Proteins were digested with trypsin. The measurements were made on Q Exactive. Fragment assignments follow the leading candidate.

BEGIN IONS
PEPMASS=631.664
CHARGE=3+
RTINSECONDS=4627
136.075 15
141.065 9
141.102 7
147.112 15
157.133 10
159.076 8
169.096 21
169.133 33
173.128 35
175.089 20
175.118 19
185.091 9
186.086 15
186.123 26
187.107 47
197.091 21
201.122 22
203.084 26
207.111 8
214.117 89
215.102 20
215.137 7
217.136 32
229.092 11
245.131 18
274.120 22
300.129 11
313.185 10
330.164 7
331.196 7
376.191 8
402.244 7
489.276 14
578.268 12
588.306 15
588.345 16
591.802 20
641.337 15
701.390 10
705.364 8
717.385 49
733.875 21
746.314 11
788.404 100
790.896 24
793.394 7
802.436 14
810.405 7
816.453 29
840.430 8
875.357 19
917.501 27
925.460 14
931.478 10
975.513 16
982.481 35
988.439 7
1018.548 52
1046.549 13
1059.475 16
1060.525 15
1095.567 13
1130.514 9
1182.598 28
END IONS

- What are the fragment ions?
  y1 at 175.118; y6 at 578.268; y8 at 788.404; y9 at 925.460; y10 at 982.481; y11 at 1095.567; y12 at 1182.598; y12 2+ at 591.802; y13 2+ at 641.337; y15 2+ at 705.364; y16 2+ at 733.875; y17 2+ at 790.896; y18 2+ at 840.430; b2 at 214.117; b3 at 313.185; b2-NH3 at 197.091; a2 at 186.123; GGA internal at 186.086; NGG internal at 229.092; NGGA internal at 300.129

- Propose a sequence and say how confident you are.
  VNVNGGAVSLGHPIGMSGAR (prob. 99%)
Probably mixed in: LMTTVEVLNSR/2 at m/z 631.84, with b2 at 245.131; y3 at 376.191; y4 at 489.276; y5 at 588.345; y6 at 717.385; y7 at 816.453; y8 at 917.501; y9 at 1018.548